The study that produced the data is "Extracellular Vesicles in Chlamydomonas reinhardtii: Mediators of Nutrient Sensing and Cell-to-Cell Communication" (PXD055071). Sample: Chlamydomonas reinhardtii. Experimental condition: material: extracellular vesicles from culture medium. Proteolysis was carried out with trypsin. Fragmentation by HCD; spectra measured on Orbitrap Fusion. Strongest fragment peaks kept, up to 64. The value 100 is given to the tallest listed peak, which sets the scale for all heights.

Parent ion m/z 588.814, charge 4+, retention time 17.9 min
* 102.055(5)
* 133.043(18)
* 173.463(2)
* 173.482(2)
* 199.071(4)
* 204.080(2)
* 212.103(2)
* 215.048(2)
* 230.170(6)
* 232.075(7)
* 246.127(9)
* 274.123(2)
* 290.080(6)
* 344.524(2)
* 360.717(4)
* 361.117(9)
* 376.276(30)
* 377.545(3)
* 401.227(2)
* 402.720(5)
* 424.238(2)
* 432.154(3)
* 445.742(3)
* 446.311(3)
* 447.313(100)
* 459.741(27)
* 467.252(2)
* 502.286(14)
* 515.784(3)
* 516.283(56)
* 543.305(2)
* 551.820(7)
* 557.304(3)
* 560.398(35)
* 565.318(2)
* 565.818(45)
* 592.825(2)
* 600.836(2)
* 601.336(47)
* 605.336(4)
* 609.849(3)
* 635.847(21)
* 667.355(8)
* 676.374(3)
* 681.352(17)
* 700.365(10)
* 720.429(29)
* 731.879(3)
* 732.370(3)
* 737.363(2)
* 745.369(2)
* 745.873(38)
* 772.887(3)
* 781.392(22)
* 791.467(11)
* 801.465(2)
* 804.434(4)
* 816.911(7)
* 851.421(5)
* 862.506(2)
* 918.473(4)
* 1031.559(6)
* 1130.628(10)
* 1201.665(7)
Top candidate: [TMT6plex]-HTHAQNLVAC[Carbamidomethyl]EAAC[Carbamidomethyl]IAK[TMT6plex]
ID confidence: firm, 99%
Next best: none close
Molecular formula: C94[13C]8H168N28[15N]2O29S2 | Share of listed intensity explained: 84% | Cleavages seen: 14 of 16
Ion assignments:
376.276 → y1
447.313 → y2
560.398 → y3
720.429 → y4
360.717 → y4++
791.467 → y5
862.506 → y6
605.336 → b3
676.374 → b4
804.434 → b5
402.720 → b5++
918.473 → b6
459.741 → b6++
1031.559 → b7
516.283 → b7++
344.524 → b7+++
1130.628 → b8
565.818 → b8++
377.545 → b8+++
1201.665 → b9
601.336 → b9++
401.227 → b9+++
681.352 → b10++
745.873 → b11++
781.392 → b12++
816.911 → b13++
557.304 → b8-NH3++
592.825 → b9-NH3++
737.363 → b11-NH3++
204.080 → internal AC[Carbamidomethyl]-CO
232.075 → internal AC[Carbamidomethyl]
246.127 → internal C[Carbamidomethyl]I-CO
274.123 → internal C[Carbamidomethyl]I
290.080 → internal C[Carbamidomethyl]E
361.117 → internal AC[Carbamidomethyl]E
432.154 → internal AC[Carbamidomethyl]EA
102.055 → Imm-E
133.043 → Imm-C(cam)
230.170 → whole tag